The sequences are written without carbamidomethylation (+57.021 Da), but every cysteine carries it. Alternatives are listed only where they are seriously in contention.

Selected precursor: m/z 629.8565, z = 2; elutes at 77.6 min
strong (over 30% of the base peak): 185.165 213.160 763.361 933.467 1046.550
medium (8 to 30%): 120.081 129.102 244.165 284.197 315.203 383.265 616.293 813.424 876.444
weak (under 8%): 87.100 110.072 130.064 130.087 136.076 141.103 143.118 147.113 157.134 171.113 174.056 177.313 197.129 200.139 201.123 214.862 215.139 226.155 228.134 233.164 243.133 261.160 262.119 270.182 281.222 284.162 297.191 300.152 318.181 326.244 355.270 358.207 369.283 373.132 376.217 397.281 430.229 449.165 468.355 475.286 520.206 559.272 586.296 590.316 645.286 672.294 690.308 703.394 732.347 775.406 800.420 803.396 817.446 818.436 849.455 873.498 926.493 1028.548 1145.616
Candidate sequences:
1. IVLGLFGEDAPK (prob. 0.99)
PTMs: none
Matched intensity: 83%
Bonds covered: 11 of 11
Residues the ladder does not order: none
Assignments: y1 147.113, y2 244.165, y3 315.203, y4 430.229, y5 559.272, y6 616.293, y7 763.361, y8 876.444, y9 933.467, y10 1046.550, y11 1145.616, b2 213.160, b3 326.244, b4 383.265, y1-H2O 129.102, y1-NH3 130.087, y2-H2O 226.155, y3-H2O 297.191, y10-H2O 1028.548, b9-H2O 926.493, a2 185.165, a4 355.270, int LG-CO 143.118, int LG 171.113, int LF-CO 233.164, int LF 261.160, int VLG 270.182, int LGL 284.197, int GLF 318.181, int GEDA 373.132, int FGED 449.165, imm(F) 120.081
Probable second peptide in the scan: AIYHTLNLFNLDVTQK/3 at m/z 630.68, with y3 376.217, y4 475.286, b5 586.296, y5 590.316, y6 703.394, b7 813.424, y7 817.446

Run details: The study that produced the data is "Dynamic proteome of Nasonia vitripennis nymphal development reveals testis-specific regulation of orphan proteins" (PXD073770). In terms of species, the sample is from Nasonia vitripennis. The protease used was trypsin. Acquisition instrument: Q Exactive HF.